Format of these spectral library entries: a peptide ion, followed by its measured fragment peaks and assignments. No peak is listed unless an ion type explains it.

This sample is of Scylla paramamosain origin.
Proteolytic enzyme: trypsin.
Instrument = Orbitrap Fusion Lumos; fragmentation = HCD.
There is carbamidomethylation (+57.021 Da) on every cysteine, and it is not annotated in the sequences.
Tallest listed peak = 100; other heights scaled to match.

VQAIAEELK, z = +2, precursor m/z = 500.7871
```
773.4417 / 100 [y_7]
702.4021 / 44 [y_6]
589.3190 / 95 [y_5]
518.2818 / 37 [y_4]
442.2471 / 25 [y_8-18^2]
389.2378 / 25 [y_3]
371.2290 / 42 [y_3-18]
299.1714 / 26 [b_3]
260.1968 / 65 [y_2]
228.1343 / 98 [b_2]
211.1078 / 52 [b_2-17]
147.1129 / 68 [y_1]
130.0863 / 38 [y_1-17]
129.1023 / 89 [y_1-18]
102.0550 / 33 [immonium E]
```
Match confidence: 0.99

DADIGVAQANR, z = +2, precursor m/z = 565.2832
```
943.4944 / 6 [y_9]
828.4672 / 13 [y_8]
715.3834 / 100 [y_7]
698.3604 / 5 [y_7-17]
658.3626 / 13 [y_6]
559.2938 / 44 [y_5]
488.2567 / 10 [y_4]
360.1986 / 6 [y_3]
343.1724 / 6 [y_3-17]
302.0981 / 50 [b_3]
289.1617 / 66 [y_2]
286.1399 / 6 [internal DIG]
272.1352 / 23 [y_2-17]
228.1339 / 5 [internal GVA]
200.1027 / 9 [internal AQ]
187.0712 / 49 [b_2]
175.1189 / 38 [y_1]
171.1126 / 10 [internal IG]
159.0763 / 33 [a_2]
158.0923 / 10 [y_1-17]
157.0970 / 6 [internal GV]
143.1178 / 11 [internal IG-28]
129.1023 / 18 [internal GV-28]
112.0869 / 8 [immonium R-17]
101.0709 / 5 [immonium Q]
```
Match confidence: 0.99